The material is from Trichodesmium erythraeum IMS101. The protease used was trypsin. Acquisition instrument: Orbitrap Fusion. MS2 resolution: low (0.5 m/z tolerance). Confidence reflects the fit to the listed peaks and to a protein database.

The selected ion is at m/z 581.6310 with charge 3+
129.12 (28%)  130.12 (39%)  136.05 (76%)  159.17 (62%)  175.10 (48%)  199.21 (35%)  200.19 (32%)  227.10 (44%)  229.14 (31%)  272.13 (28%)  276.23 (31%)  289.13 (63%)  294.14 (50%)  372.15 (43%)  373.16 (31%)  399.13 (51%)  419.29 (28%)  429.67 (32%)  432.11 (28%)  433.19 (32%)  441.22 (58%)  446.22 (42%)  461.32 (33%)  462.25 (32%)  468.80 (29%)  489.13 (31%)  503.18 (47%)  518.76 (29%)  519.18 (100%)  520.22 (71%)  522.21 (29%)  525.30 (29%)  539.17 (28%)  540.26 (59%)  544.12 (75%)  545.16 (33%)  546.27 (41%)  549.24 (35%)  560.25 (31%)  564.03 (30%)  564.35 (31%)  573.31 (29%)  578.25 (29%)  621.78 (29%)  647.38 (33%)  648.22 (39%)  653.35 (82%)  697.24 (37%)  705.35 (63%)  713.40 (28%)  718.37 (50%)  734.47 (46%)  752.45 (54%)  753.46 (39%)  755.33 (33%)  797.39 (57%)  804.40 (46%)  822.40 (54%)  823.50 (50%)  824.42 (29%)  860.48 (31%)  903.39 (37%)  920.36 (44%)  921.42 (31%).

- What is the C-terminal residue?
  That is arginine (R).

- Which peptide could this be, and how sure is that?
  1. KGWPALVATNWSC[Carbamidomethyl]PR | firm

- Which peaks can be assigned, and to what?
  imm W (159.17); y1 (175.10); y2 (272.13); b3 (372.15); y3 (432.11); y4 (519.18); b5-H2O (522.21); b5 (540.26); b6 (653.35); y5 (705.35); b7 (752.45); y7 (920.36); y7 M+1 (921.42)

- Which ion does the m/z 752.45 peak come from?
  Peak m/z 752.45 -> b7: the first 7 residues (KGWPALV), charge 1+.